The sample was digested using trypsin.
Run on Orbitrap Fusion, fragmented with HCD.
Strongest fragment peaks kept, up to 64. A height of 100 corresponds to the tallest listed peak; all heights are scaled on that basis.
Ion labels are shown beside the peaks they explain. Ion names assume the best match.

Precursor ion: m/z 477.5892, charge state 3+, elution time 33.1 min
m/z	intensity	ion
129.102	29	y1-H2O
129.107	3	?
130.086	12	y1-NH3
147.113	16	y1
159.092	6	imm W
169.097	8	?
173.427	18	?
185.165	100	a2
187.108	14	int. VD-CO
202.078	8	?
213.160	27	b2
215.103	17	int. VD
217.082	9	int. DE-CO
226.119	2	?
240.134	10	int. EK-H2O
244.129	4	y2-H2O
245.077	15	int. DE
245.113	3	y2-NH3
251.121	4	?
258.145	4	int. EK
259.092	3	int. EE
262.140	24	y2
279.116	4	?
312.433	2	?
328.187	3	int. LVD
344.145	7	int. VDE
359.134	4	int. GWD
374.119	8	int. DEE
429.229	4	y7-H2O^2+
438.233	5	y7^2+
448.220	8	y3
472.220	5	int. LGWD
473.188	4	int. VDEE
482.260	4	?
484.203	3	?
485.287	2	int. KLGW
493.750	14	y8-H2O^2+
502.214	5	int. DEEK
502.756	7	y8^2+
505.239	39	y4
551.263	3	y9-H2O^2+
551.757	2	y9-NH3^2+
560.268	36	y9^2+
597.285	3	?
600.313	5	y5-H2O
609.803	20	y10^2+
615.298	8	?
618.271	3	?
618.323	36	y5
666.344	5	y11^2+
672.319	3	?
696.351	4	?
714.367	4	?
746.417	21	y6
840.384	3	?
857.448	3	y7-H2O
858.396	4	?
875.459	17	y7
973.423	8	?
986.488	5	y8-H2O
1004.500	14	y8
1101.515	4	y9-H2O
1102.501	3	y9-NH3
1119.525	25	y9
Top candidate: VLVDEEKLGWDK (0.99)
PTMs: none | Chemical formula: C65H103N15O21 | Theoretical neutral mass: 1429.7453 Da | Mass error: +0.3 ppm | Neutral mass: 1429.746 Da